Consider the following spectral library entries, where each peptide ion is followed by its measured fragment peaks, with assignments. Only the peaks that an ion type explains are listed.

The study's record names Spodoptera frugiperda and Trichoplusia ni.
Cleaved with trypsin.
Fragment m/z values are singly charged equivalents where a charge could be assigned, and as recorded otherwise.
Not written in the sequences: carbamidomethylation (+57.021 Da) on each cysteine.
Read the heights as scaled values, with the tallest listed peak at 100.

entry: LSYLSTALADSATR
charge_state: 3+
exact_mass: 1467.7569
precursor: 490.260
x: [620.300,549.263,434.235,733.384,136.076,718.376,175.119,346.176,364.187,201.123,173.129,251.102,992.500,249.159,277.152,259.141,804.422,276.166,187.071]
height: [100,84,58,33,23,15,14,13,10,5,4,4,4,4,3,3,3,3,3]
annotation: ["y6","y5","y4","y7","Imm-Y","b7-H2O","y1","b3-H2O","b3","b2","a2","SY internal","y10","YL-CO internal","YL internal","y2-NH3","y8","y2","AD internal"]
Conf.: 0.99